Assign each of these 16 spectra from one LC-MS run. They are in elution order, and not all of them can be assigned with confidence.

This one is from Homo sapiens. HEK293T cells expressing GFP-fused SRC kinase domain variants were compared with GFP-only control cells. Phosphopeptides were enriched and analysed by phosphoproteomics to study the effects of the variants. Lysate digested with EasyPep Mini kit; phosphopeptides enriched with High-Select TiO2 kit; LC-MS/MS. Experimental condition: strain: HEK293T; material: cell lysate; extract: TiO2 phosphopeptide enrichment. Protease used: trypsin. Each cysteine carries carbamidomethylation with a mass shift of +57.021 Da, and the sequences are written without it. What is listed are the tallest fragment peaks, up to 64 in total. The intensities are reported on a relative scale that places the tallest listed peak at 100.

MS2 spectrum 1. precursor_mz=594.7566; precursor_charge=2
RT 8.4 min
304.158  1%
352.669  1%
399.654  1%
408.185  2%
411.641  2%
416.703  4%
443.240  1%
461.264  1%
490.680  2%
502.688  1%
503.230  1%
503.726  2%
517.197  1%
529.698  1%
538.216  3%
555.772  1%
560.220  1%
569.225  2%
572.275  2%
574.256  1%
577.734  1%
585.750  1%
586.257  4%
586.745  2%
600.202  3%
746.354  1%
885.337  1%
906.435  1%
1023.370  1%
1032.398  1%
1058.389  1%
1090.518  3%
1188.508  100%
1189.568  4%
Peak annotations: y2 +ER = 304.158, y5^2 +DER = 352.669, y6^2 +Q = 416.703, y7^2 +Y[Phospho] = 538.216, b4 = 600.202, b6 +ER = 885.337, y3-NH3 = 443.240, y4-NH3 = 572.275, y6-NH3^2 = 408.185, y7-NH3 = 1058.389, y7-NH3^2 = 529.698, prec-H2O^2 = 585.750
Peptide candidates:
1) IY[Phospho]QDERER	very likely
PTMs: phosphorylation on Y2
Share of listed intensity explained: 14%
Bonds covered: 5 of 7
Measured neutral mass: 1187.499 Da
Order not fixed by the main ion series: E5-R6, E7-R8

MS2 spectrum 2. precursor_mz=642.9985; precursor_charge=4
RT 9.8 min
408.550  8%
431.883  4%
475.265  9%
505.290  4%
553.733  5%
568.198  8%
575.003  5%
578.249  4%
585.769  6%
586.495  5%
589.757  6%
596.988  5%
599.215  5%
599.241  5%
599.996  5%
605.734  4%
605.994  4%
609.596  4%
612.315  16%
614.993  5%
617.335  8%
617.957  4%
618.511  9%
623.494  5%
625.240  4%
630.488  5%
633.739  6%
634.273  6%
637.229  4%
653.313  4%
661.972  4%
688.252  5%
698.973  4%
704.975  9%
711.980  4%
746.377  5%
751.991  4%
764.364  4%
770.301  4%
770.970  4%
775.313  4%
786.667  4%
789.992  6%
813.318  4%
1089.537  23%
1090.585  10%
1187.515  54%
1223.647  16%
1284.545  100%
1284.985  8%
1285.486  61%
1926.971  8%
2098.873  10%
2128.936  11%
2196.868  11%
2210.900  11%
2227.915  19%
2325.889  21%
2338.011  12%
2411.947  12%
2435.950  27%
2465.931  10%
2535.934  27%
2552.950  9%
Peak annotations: y4 = 475.265, y6 +AA = 617.335, y7 +E = 746.377, y11 = 1223.647, y11^2 = 612.315, y11^3 = 408.550, y19 = 2196.868, y20 +E = 2325.889, y19-H3PO4 = 2098.873, y20-H3PO4 = 2227.915, prec-H3PO4^4 = 618.511, prec^2 = 1284.985
Peptide candidates:
1) NEEDEGHS[Phospho]NSS[Phospho]PRHSEAATAQR	toss-up
2) NEEDEGHSNS[Phospho]S[Phospho]PRHSEAATAQR	long shot
3) NEEDEGHS[Phospho]NS[Phospho]SPRHSEAATAQR	long shot
Taxon: Homo sapiens
Measured neutral mass: 2567.965 Da

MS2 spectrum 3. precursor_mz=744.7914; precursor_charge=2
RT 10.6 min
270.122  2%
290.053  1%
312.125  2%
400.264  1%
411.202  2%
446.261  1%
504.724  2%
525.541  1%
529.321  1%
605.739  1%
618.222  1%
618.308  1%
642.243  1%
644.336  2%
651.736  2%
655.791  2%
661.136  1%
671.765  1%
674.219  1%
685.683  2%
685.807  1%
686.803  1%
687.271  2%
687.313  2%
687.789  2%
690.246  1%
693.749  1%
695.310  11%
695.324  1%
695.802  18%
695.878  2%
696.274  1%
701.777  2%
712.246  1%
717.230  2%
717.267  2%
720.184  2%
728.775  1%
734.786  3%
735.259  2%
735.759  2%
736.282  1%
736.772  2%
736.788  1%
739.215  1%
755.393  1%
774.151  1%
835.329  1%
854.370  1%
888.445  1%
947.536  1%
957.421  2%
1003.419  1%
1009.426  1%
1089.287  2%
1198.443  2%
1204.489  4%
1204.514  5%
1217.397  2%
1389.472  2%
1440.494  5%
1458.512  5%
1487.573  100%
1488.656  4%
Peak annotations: y3 +KPR = 400.264, y5 +DE = 644.336, y10^2 = 651.736, b9 = 1089.287, b10 +K = 1217.397, y8-H3PO4 = 957.421, y10-H3PO4 = 1204.489, b6-H3PO4 = 618.222, prec-H3PO4^2 = 695.802, prec-NH3^2 = 736.282, prec-NH3^2 isotope = 736.788
Peptide candidates:
1) SVSCS[Phospho]DEDEKPR	likely
2) SVS[Phospho]CSDEDEKPR	long shot
Taxon: Homo sapiens
Measured neutral mass: 1487.568 Da

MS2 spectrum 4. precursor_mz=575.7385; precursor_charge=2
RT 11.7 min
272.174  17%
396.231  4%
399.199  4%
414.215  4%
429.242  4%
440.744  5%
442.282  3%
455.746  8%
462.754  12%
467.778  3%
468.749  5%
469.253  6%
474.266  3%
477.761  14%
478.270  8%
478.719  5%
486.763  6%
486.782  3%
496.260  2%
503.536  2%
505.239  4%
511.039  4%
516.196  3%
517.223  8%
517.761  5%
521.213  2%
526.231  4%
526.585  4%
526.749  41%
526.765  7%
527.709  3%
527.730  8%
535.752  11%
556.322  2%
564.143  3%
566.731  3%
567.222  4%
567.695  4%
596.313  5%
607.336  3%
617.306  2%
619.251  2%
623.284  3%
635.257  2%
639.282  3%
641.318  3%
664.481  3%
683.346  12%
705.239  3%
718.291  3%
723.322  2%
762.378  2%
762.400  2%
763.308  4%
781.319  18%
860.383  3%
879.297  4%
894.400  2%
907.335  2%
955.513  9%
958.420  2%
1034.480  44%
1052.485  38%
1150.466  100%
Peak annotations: y2 +PR = 272.174, y5 +LSS[Phospho] = 639.282, y7 +TS[Phospho] = 907.335, b7 = 879.297, b4-H3PO4 = 414.215, b7-H3PO4 = 781.319, prec-H3PO4^2 = 526.749, prec-H2O^2 = 566.731, prec-NH3^2 = 567.222, prec = 1150.466
Peptide candidates:
1) RSTS[Phospho]LSS[Phospho]PR	toss-up
2) RST[Phospho]SLSS[Phospho]PR	long shot
3) RS[Phospho]TSLSS[Phospho]PR	long shot
4) RSTSLS[Phospho]S[Phospho]PR	long shot
Taxon: Homo sapiens
Measured neutral mass: 1149.462 Da

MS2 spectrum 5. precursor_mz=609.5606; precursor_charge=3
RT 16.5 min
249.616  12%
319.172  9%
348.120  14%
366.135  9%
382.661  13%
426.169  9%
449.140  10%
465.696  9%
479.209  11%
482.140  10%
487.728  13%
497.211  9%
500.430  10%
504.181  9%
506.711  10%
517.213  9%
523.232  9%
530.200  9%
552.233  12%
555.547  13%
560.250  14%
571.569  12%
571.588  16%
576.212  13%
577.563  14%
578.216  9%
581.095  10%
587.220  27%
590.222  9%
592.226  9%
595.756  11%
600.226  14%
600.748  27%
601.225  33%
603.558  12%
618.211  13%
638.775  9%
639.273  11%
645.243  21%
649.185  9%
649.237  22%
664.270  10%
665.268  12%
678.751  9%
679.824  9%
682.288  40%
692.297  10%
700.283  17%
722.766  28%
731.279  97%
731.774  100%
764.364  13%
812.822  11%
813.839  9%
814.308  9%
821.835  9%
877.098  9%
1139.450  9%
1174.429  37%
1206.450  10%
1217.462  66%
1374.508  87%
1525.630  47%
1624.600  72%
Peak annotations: y3 +SGR = 319.172, y5 +Y[Phospho]S = 649.237, y11 = 1374.508, y12^2 +S = 731.279, y13 +Y = 1624.600, b3 +DSY = 366.135, y11-H3PO4^2 = 638.775, y11-H2O^2 = 678.751, y12-H3PO4^2 = 682.288, y12-NH3^2 = 722.766, b3-H2O = 348.120, prec-H2O^3 = 603.558, y11-H3PO4^2 isotope = 639.273, y12^2 isotope = 731.774
Peptide candidates:
1) DSYSSSRS[Phospho]DLY[Phospho]SSGR	long shot
2) DSYSSS[Phospho]RSDLY[Phospho]SSGR	long shot
3) DSYSSSRS[Phospho]DLYS[Phospho]SGR	long shot
4) DSYSS[Phospho]SRSDLY[Phospho]SSGR	long shot
Measured neutral mass: 1825.660 Da

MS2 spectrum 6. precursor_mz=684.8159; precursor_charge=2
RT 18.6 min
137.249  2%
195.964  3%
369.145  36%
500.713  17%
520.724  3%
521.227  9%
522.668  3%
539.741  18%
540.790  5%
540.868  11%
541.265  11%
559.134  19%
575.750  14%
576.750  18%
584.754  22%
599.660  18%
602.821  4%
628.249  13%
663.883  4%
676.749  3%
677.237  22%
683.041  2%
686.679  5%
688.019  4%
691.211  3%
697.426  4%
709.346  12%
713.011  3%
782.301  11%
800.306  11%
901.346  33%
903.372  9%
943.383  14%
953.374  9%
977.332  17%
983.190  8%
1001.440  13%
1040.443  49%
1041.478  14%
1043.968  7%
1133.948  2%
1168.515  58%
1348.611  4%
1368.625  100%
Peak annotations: y4 = 628.249, y7 +SEV = 943.383, y8 +P = 1040.443, y8^2 = 520.724, y9^2 +Q = 584.754, y9-H2O^2 = 575.750
Peptide candidates:
1) LSQPSEVTHY[Phospho]K	very likely
PTMs: phosphorylation on Y10
Share of listed intensity explained: 18%
Bonds covered: 4 of 10
Taxon: Homo sapiens
Measured neutral mass: 1367.617 Da
Order not fixed by the main ion series: L1-S2, S5-V7, T8-K11

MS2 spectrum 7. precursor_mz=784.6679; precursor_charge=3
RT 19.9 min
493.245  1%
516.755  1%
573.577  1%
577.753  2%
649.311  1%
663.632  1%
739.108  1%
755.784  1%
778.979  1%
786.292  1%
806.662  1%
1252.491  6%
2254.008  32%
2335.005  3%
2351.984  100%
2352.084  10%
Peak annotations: y11 = 1252.491, y13^2 +EE = 755.784, y11-H3PO4^2 = 577.753, prec-NH3^3 = 778.979, prec = 2351.984
Peptide candidates:
1) ARPMEGSLEEPQETS[Phospho]HSGSDK	long shot
2) ARPMEGSLEEPQETSHS[Phospho]GSDK	long shot
3) ARPMEGSLEEPQETSHSGS[Phospho]DK	long shot
4) ARPMEGSLEEPQET[Phospho]SHSGSDK	long shot
Measured neutral mass: 2350.982 Da

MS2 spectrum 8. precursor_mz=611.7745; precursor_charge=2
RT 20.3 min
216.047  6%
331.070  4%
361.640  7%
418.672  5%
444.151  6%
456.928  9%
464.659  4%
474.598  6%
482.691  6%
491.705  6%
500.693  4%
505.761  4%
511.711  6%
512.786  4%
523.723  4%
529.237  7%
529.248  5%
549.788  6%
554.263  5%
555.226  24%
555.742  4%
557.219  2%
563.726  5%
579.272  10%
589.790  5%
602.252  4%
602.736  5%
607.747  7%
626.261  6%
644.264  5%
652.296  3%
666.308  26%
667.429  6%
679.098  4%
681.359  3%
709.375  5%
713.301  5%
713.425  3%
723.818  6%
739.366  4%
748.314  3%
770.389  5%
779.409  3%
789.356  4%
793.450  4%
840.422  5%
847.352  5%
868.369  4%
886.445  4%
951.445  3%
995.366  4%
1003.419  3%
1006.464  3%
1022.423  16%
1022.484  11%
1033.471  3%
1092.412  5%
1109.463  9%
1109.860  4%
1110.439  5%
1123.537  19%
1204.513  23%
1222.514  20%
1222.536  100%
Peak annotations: y5 = 579.272, y6 +S = 666.308, y8 +Y[Phospho]L = 1022.423, y8^2 = 511.711, y9 +S = 1109.463, y9^2 = 555.226, b3 +LSY[Phospho] = 444.151, b5 +LS = 644.264, y9-NH3 = 1092.412, b5-H2O = 626.261, b6-H2O = 713.301, prec = 1222.536
Peptide candidates:
1) LSY[Phospho]LSSSETR	near certain
PTMs: phosphorylation on Y3
Share of listed intensity explained: 42%
Bonds covered: 5 of 9
Taxon: Homo sapiens
Measured neutral mass: 1221.534 Da
Order not fixed by the main ion series: S6-R10

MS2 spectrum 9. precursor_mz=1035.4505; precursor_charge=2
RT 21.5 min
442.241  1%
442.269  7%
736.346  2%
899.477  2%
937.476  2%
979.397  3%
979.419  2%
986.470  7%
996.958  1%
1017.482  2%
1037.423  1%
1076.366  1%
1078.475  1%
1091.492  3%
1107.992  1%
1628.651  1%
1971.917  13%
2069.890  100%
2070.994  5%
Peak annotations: y4 = 442.269, y9 = 979.419, y10 +V = 1078.475, b10 = 1091.492, b15 = 1628.651, prec-H3PO4^2 = 986.470
Peptide candidates:
1) RSSQPS[Phospho]PTAVPASDS[Phospho]PPTK	long shot
2) RSS[Phospho]QPSPTAVPASDS[Phospho]PPTK	long shot
3) RS[Phospho]SQPSPTAVPASDS[Phospho]PPTK	long shot
4) RSSQPS[Phospho]PTAVPAS[Phospho]DSPPTK	long shot
Measured neutral mass: 2068.886 Da

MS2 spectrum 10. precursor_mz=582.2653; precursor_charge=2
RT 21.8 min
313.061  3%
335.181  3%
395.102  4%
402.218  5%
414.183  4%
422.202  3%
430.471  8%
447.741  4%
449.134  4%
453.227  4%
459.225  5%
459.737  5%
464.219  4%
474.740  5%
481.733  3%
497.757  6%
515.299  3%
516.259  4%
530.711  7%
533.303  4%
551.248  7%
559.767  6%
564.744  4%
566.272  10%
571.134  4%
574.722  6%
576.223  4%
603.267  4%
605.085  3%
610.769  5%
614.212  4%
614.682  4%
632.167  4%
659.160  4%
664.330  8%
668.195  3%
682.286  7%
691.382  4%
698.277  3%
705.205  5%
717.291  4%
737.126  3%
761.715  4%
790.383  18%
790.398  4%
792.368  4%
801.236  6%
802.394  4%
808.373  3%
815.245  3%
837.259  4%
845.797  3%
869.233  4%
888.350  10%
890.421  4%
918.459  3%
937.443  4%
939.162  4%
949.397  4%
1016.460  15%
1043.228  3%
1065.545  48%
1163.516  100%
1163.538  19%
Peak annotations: y3 +GMK = 335.181, y4 +E = 464.219, y5 +S = 551.248, y6 +L = 664.330, y8 +GS[Phospho] = 888.350, y9 +K = 1016.460, y8-H3PO4 = 790.383, y9-H3PO4 = 918.459, y9-H3PO4^2 = 459.737, b4-H3PO4 = 402.218, b5-H3PO4 = 515.299, b6-H2O = 682.286, prec = 1163.516
Peptide candidates:
1) FKGS[Phospho]LSEGMK	near certain
PTMs: phosphorylation on S4
Share of listed intensity explained: 40%
Bonds covered: 6 of 9
Taxon: Homo sapiens
Measured neutral mass: 1162.516 Da
Order not fixed by the main ion series: G3-S4, G8-K10

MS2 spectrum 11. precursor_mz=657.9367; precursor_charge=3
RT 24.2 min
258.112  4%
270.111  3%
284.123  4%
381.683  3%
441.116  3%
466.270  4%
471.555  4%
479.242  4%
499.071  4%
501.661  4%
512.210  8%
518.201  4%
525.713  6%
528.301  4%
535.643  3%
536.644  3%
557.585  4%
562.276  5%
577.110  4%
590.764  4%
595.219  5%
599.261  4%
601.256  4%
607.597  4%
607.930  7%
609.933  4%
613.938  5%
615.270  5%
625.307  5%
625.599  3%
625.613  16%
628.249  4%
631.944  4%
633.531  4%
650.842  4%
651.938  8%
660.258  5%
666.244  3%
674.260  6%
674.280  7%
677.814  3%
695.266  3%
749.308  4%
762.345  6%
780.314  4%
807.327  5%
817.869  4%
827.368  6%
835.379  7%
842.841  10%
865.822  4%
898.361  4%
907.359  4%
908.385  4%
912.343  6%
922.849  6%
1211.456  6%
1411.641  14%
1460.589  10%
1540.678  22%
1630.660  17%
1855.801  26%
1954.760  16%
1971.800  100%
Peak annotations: y4 = 512.210, y5 +L = 625.307, y6 +H = 762.345, y6^2 = 381.683, y13^2 = 842.841, y14^2 +E = 907.359, b11^2 = 674.260, b12 +L = 1460.589, y14-H2O^2 = 898.361, b3-H2O = 270.111, b14-H3PO4 = 1630.660, prec-H2O^3 = 651.938, prec = 1971.800
Peptide candidates:
1) ASENGHY[Phospho]ELEHLST[Phospho]PK	likely
2) ASENGHY[Phospho]ELEHLS[Phospho]TPK	long shot
Taxon: Homo sapiens
Measured neutral mass: 1970.788 Da

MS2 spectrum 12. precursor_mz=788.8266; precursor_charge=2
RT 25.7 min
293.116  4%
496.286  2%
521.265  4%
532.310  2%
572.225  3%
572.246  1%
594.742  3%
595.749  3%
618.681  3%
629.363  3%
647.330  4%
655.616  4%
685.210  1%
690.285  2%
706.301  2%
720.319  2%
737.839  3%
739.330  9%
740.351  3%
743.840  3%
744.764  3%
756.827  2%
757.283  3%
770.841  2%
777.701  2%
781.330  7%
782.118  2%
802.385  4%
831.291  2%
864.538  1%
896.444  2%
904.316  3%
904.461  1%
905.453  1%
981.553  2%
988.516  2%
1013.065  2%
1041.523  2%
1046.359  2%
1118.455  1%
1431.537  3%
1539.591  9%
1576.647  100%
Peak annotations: y5 = 532.310, y8 +WAD = 904.461, y9 +H = 1041.523, y9^2 = 521.265, b2 +YE = 293.116
Peptide candidates:
1) YEY[Phospho]HWADGTNIK	very likely
PTMs: phosphorylation on Y3
Share of listed intensity explained: 6%
Bonds covered: 4 of 11
Measured neutral mass: 1575.639 Da
Order not fixed by the main ion series: Y1-E2, W5-D7, G8-K12

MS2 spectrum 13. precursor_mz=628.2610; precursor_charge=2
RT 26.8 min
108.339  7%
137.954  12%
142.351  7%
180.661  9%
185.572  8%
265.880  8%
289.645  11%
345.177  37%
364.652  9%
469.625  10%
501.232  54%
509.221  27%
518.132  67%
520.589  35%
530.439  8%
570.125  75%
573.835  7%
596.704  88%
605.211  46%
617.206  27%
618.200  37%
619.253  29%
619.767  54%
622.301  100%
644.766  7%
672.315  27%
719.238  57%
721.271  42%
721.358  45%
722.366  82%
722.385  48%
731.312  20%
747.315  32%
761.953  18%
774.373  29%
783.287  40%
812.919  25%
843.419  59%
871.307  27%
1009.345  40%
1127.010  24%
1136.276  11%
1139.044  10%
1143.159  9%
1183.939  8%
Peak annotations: y4 = 509.221, y5 +L = 622.301, y6 +V = 721.358, b5 = 747.315, b3-NH3 = 518.132, b4-NH3 = 617.206, prec-H2O^2 = 619.253
Peptide candidates:
1) QY[Phospho]YVLCSSR	toss-up
2) QYY[Phospho]VLCSSR	toss-up
Measured neutral mass: 1254.507 Da

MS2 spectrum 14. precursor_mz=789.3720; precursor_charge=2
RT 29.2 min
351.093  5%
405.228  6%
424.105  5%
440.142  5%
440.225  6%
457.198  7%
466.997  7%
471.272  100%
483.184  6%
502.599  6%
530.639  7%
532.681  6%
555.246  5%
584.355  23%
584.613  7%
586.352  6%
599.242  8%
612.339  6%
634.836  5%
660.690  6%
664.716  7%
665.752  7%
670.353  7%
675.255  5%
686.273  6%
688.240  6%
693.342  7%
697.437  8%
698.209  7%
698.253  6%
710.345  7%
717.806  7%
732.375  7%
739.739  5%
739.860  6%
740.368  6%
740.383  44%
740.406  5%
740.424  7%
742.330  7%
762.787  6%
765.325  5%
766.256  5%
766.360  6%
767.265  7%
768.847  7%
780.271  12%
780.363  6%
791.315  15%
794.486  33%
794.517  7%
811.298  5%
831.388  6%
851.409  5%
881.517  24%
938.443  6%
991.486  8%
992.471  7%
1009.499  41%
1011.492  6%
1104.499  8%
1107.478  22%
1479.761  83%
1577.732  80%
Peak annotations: y4 = 471.272, y5 +L = 584.355, y6 +L = 697.437, y7 +P = 794.486, y8 +S = 881.517, b11 = 1107.478, b7-H3PO4 = 599.242, b8-H3PO4 = 686.273, b11-H3PO4 = 1009.499, prec-H3PO4^2 = 740.383, prec-H2O^2 = 780.363, prec = 1577.732
Peptide candidates:
1) AASQGS[Phospho]DSPLLPAQR	toss-up
2) AAS[Phospho]QGSDSPLLPAQR	toss-up
Taxon: Homo sapiens
Measured neutral mass: 1576.729 Da

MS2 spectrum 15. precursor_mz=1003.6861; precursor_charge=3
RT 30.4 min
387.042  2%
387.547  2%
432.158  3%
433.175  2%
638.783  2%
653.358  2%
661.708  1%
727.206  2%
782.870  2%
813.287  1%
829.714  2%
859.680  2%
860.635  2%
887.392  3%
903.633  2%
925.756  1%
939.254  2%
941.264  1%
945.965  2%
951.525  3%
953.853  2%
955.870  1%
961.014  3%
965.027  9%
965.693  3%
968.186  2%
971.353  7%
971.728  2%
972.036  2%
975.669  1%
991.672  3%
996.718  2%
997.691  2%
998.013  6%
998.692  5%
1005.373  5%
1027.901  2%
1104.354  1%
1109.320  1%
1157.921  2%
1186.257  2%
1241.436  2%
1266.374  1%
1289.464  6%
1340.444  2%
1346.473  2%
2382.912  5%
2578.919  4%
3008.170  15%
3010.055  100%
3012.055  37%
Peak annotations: y15^2 = 953.853, y20^2 = 1289.464, y21^2 +N = 1346.473, b4 = 432.158, y19-H3PO4 = 2382.912, b9-H3PO4 = 1005.373, prec-H2O^3 = 997.691, prec-NH3^3 = 998.013
Peptide candidates:
1) EGMNPS[Phospho]YDEYADSDEDQHDAY[Phospho]LER	long shot
2) EGMNPSY[Phospho]DEYADSDEDQHDAY[Phospho]LER	long shot
3) EGMNPSY[Phospho]DEY[Phospho]ADSDEDQHDAYLER	long shot
4) EGMNPS[Phospho]YDEY[Phospho]ADSDEDQHDAYLER	long shot
Measured neutral mass: 3008.036 Da

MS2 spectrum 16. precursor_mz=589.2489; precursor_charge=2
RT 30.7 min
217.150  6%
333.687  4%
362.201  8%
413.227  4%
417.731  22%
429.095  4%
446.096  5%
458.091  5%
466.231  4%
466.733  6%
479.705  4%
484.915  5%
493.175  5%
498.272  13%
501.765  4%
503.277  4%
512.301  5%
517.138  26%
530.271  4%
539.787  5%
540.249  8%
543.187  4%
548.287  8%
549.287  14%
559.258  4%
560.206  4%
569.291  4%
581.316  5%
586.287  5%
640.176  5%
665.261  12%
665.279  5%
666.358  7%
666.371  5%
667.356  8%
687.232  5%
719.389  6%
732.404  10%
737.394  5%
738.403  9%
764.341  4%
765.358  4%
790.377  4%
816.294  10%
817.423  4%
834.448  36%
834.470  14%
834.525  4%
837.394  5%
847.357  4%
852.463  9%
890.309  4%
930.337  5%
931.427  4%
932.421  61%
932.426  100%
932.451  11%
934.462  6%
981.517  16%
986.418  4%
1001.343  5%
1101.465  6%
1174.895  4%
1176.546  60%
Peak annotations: y3 +NTK = 362.201, y4 +W = 548.287, y6 +AI = 732.404, b3 +SDY[Phospho] = 446.096, b4 +A = 517.138, b6 +IW = 816.294, b7 +N = 930.337, y4-H2O = 530.271, y7-NH3^2 = 479.705
Peptide candidates:
1) SDY[Phospho]AIWNTK	likely
2) S[Phospho]DYAIWNTK	long shot
Taxon: Homo sapiens
Measured neutral mass: 1176.483 Da